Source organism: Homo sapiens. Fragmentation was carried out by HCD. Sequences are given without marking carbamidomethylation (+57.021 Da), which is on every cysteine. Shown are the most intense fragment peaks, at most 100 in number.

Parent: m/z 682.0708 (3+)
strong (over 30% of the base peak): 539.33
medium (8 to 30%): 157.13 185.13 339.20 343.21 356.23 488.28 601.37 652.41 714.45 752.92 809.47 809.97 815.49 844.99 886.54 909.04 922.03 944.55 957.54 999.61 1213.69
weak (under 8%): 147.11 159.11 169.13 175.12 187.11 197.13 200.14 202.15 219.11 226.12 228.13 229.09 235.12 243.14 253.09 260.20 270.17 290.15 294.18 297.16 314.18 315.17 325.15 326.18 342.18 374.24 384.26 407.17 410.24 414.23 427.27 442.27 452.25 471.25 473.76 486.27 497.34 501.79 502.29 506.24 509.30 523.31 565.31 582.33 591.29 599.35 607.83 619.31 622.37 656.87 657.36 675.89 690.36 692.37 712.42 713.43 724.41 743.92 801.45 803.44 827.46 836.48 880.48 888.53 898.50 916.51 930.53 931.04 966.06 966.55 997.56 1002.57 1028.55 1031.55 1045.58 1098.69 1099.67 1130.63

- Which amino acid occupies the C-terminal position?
  The residue is lysine (K).

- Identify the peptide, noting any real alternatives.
  [Carbamyl]-IAKAIGPHDVLATLLNNLK (0.98)

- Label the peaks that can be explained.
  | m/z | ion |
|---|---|
| 147.11 | y1 |
| 200.14 | a2 |
| 228.13 | b2 |
| 260.20 | y2 |
| 339.20 | b3-NH3 |
| 342.18 | int LNN |
| 356.23 | b3 |
| 374.24 | y3 |
| 384.26 | int AKAI |
| 407.17 | int GPHD |
| 410.24 | b4-NH3 |
| 427.27 | b4 |
| 471.25 | y4-NH3 |
| 473.76 | b9++ |
| 488.28 | y4 |
| 601.37 | y5 |
| 656.87 | b13-H2O++ |
| 657.36 | b13-NH3++ |
| 675.89 | y12++ |
| 714.45 | y6 |
| 724.41 | y13++ |
| 743.92 | y14-H2O++ |
| 752.92 | y14++ |
| 809.47 | y15++ |
| 809.97 | y15++ iso1 |
| 815.49 | y7 |
| 827.46 | b16-NH3++ |
| 836.48 | y16-NH3++ |
| 844.99 | y16++ |
| 886.54 | y8 |
| 909.04 | y17++ |
| 944.55 | y18++ |
| 999.61 | y9 |
| 1028.55 | b10-NH3 |
| 1045.58 | b10 |
| 1098.69 | y10 |
| 1213.69 | y11 |

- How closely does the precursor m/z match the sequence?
  The deviation from the calculated m/z of 682.0686 is +3.2 ppm.